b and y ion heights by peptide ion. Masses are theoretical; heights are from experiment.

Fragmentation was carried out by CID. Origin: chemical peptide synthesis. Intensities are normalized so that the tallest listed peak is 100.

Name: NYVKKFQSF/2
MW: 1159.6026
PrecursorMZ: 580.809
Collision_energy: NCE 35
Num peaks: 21
166.086 3 y1
253.118 19 y2
278.114 42 b2
328.674 1 y5++
377.182 56 b3
381.177 3 y3
390.724 1 b6++
392.721 3 y6++
442.255 25 y7++
454.753 4 b7++
498.269 15 b8++
505.277 2 b4
523.787 48 y8++
528.245 5 y4
633.372 8 b5
656.340 41 y5
780.440 10 b6
784.435 95 y6
883.504 100 y7
908.499 15 b7
995.531 2 b8

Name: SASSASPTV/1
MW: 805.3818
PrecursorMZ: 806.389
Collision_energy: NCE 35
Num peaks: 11
246.108 3 b3
316.187 100 y3
333.140 6 b4
403.219 82 y4
404.178 6 b5
474.256 9 y5
491.210 86 b6
561.288 15 y6
588.262 8 b7
648.320 45 y7
689.310 42 b8

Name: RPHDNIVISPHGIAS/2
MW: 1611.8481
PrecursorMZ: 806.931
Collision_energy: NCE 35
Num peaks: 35
254.161 6 b2
290.171 2 y3
391.220 1 b3
416.725 1 b7++
440.748 1 y9++
473.267 2 b8++
484.251 11 y5
497.290 2 y10++
506.247 11 b4
516.783 7 b9++
554.311 4 y11++
565.309 2 b10++
581.304 13 y6
611.825 3 y12++
620.290 6 b5
633.839 23 b11++
662.349 76 b12++
668.336 17 y7
680.354 1 y13++
718.891 55 b13++
728.881 3 y14++
733.374 11 b6
754.410 100 b14++
781.420 5 y8
832.442 10 b7
880.489 6 y9
945.526 39 b8
993.573 2 y10
1032.558 25 b9
1107.616 8 y11
1129.611 1 b10
1222.643 3 y12
1266.670 2 b11
1323.692 1 b12
1359.702 12 y13

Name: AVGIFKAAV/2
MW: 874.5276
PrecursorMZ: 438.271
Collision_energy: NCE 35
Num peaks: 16
171.113 25 b2
189.123 3 y2
228.134 7 b3
324.708 1 y6++
341.218 25 b4
353.218 3 y7++
379.732 8 b8++
388.255 5 y4
402.753 4 y8++
488.287 3 b5
535.324 55 y5
616.382 4 b6
648.408 4 y6
687.419 4 b7
705.429 100 y7
758.456 14 b8